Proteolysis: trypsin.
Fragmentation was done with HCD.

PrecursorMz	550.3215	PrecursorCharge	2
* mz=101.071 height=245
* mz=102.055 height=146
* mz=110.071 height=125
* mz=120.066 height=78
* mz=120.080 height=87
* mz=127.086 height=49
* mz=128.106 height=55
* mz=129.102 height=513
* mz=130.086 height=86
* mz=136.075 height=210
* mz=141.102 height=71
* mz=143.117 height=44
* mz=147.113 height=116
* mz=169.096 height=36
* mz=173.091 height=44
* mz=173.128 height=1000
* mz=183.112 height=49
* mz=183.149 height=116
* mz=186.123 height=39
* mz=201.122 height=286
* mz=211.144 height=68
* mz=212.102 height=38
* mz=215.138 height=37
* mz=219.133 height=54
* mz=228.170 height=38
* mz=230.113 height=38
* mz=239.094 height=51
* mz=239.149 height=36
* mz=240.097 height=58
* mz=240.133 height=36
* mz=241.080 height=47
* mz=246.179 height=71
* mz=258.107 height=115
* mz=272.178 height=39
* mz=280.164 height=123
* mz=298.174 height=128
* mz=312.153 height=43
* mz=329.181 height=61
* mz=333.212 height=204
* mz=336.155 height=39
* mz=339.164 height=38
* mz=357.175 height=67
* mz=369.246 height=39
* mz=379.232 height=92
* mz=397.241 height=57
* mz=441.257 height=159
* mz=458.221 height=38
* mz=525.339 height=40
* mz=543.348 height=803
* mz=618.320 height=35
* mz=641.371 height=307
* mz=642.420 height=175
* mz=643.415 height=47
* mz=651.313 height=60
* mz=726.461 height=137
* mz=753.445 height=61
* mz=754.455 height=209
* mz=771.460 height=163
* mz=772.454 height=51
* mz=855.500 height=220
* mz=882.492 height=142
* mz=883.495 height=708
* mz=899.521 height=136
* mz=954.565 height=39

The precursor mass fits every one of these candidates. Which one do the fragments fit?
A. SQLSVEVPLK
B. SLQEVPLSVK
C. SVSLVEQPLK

B
Matched b and y ion counts: 3 for A, 11 for B and 1 for C.

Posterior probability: 99%
Identified fragments: 147.113 y1, 246.179 y2, 333.212 y3, 543.348 y5, 272.178 y5++, 642.420 y6, 771.460 y7, 899.521 y8, 201.122 b2, 329.181 b3, 458.221 b4, 129.102 y1-H2O, 130.086 y1-NH3, 228.170 y2-H2O, 525.339 y5-H2O, 753.445 y7-H2O, 882.492 y8-NH3, 441.257 y8-H2O++, 183.112 b2-H2O, 312.153 b3-NH3, 173.128 a2, 183.149 int(PL-CO), 211.144 int(PL), 230.113 int(QE-CO), 240.097 int(QE-H2O), 258.107 int(QE), 280.164 int(PLS-H2O), 298.174 int(PLS), 339.164 int(QEV-H2O), 357.175 int(QEV), 397.241 int(VPLS), 101.071 Q immonium, 102.055 E immonium